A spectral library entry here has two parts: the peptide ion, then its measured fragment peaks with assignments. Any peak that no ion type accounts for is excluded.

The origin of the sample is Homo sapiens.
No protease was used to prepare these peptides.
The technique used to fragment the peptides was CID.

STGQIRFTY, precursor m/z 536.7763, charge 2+
189.084 / 2% (b2); 283.126 / 2% (y2); 374.167 / 3% (b4); 430.193 / 4% (y3); 437.230 / 5% (b8-H2O^2); 446.236 / 11% (b8^2); 470.227 / 2% (b5-NH3); 484.749 / 3% (y8-NH3^2);
487.250 / 4% (b5); 527.771 / 100% (prec-H2O^2); 586.297 / 12% (y4); 643.349 / 5% (b6); 699.387 / 11% (y5); 790.414 / 5% (b7); 827.438 / 3% (y6); 884.464 / 13% (y7);
891.467 / 12% (b8)
Chance of being right: 0.99

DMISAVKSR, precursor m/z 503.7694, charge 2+
219.080 / 33% (a2); 247.075 / 34% (b2); 262.151 / 10% (y2); 280.677 / 3% (y5^2); 324.195 / 25% (y6^2); 332.164 / 2% (a3); 360.159 / 13% (b3); 371.732 / 4% (y7-H2O^2);
380.738 / 64% (y7^2); 390.246 / 23% (y3); 429.179 / 4% (b4-H2O); 446.258 / 42% (y8^2); 447.190 / 5% (b4); 489.314 / 26% (y4); 494.764 / 22% (prec-H2O^2); 495.260 / 23% (prec-NH3^2);
560.351 / 26% (y5); 617.300 / 4% (b6); 629.371 / 3% (y6-H2O); 647.384 / 100% (y6); 760.467 / 25% (y7)
Chance of being right: 0.99

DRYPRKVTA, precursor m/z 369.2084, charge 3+
136.075 / 3% (Y immonium); 173.091 / 4% (y2-H2O); 191.103 / 13% (y2); 255.109 / 3% (b2-NH3); 272.135 / 5% (b2); 272.159 / 2% (y3-H2O); 330.866 / 77% (y8^3); 336.216 / 2% (y6^2);
344.676 / 2% (b5^2); 363.205 / 100% (prec-H2O^3); 408.728 / 22% (b6^2); 417.744 / 10% (y7^2); 435.196 / 3% (b3); 449.256 / 15% (b7-H2O^2); 458.262 / 48% (b7^2); 499.780 / 47% (b8-H2O^2);
508.785 / 40% (b8^2)
Chance of being right: 0.99

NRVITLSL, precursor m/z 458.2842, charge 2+
219.134 / 38% (y2); 271.152 / 5% (b2); 302.169 / 3% (int TLS); 332.218 / 12% (y3); 340.215 / 10% (b6-H2O^2); 383.730 / 19% (b7-H2O^2); 392.737 / 87% (b7^2); 415.253 / 4% (y4-H2O);
433.266 / 54% (y4); 449.280 / 100% (prec-H2O^2); 483.304 / 65% (b4); 584.352 / 15% (b5); 645.419 / 4% (y6); 697.436 / 85% (b6); 784.468 / 46% (b7)
Chance of being right: 0.99

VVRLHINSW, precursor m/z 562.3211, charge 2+
205.095 / 7% (y1); 228.133 / 3% (int IN); 292.130 / 22% (y2); 355.244 / 16% (b3); 359.738 / 11% (b6^2); 388.161 / 16% (y3-H2O); 389.146 / 7% (y3-NH3); 406.174 / 15% (y3);
408.245 / 4% (b7-NH3^2); 416.761 / 56% (b7^2); 451.272 / 32% (b8-H2O^2); 460.277 / 79% (b8^2); 463.249 / 6% (y7^2); 468.329 / 13% (b4); 501.242 / 6% (y4-H2O); 512.786 / 5% (y8^2);
519.259 / 43% (y4); 553.309 / 39% (prec-H2O^2); 553.810 / 100% (prec-NH3^2); 605.391 / 49% (b5); 656.318 / 12% (y5); 718.472 / 68% (b6); 769.406 / 8% (y6); 832.515 / 22% (b7);
925.495 / 11% (y7)
Chance of being right: 0.99